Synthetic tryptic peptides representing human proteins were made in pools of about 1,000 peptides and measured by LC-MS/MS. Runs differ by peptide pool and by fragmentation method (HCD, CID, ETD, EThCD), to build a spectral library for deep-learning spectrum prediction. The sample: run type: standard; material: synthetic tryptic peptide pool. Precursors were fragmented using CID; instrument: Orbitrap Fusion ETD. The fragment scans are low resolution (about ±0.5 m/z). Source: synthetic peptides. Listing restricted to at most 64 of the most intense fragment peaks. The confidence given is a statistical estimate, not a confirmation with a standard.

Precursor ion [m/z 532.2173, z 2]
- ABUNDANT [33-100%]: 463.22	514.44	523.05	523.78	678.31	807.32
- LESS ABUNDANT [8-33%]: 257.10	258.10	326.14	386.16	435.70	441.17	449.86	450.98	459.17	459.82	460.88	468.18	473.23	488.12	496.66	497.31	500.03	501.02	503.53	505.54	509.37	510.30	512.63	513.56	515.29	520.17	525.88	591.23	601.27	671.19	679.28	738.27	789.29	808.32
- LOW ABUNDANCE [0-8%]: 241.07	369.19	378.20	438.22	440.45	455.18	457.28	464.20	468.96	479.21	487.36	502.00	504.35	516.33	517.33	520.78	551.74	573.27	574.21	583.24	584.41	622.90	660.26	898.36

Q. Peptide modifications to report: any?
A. Yes, modified as follows: carbamidomethylation on C8.

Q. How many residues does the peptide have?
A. Its length is 9 residues.

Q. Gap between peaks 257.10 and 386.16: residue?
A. The separation is 129.06, consistent with glutamate (E) at residue mass 129.04.

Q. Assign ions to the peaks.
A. 326.14: y2 | 463.22: y3 | 591.23: y4 | 678.31: y5 | 807.32: y6 | 468.18: y7^2 | 496.66: y8^2 | 257.10: b3 | 386.16: b4 | 473.23: b5 | 601.27: b6 | 738.27: b7 | 898.36: b8 | 449.86: b8^2 | 574.21: y4-NH3 | 660.26: y5-H2O | 789.29: y6-H2O | 369.19: b4-NH3 | 455.18: b5-H2O | 583.24: b6-H2O | 523.05: precursor-H2O^2 | 464.20: y3 M+1 | 679.28: y5 M+1 | 808.32: y6 M+1

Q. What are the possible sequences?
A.
* AGQESQHC[Carbamidomethyl]F	high